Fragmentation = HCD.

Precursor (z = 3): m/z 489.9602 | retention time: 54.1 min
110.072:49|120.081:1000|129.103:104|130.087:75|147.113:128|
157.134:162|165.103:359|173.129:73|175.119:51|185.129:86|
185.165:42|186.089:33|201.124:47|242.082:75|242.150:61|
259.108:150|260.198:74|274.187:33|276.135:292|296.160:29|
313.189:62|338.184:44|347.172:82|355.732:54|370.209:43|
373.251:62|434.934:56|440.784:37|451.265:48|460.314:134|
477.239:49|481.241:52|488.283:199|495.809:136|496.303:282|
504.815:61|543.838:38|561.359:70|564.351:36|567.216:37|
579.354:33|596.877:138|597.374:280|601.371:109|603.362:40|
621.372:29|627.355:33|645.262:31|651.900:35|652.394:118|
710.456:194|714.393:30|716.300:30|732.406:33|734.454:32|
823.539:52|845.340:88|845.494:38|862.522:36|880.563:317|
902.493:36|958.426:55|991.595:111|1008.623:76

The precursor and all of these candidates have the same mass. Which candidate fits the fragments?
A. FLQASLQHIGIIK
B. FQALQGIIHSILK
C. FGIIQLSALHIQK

It is B, FQALQGIIHSILK. Ion matches (b and y): 4 for A, 15 for B and 1 for C.

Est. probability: 0.99
Peak annotations: 110.072 (H immonium) | 120.081 (F immonium) | 129.103 (y1-H2O) | 130.087 (y1-NH3) | 147.113 (y1) | 157.134 (AL-CO internal) | 173.129 (SI-CO internal) | 185.129 (AL internal) | 186.089 (QG internal) | 201.124 (SI internal) | 242.150 (LQ internal) | 259.108 (b2-NH3) | 260.198 (y2) | 276.135 (b2) | 313.189 (QAL internal) | 338.184 (IHS internal) | 347.172 (b3) | 355.732 (y6(2+)) | 370.209 (ALQG internal) | 440.784 (y8(2+)) | 451.265 (IIHS internal) | 460.314 (y4) | 495.809 (y9-H2O(2+)) | 496.303 (y9-NH3(2+)) | 504.815 (y9(2+)) | 561.359 (y10(2+)) | 596.877 (y11(2+)) | 597.374 (y5) | 651.900 (y12-H2O(2+)) | 652.394 (y12-NH3(2+)) | 710.456 (y6) | 823.539 (y7) | 880.563 (y8) | 991.595 (y9-NH3) | 1008.623 (y9)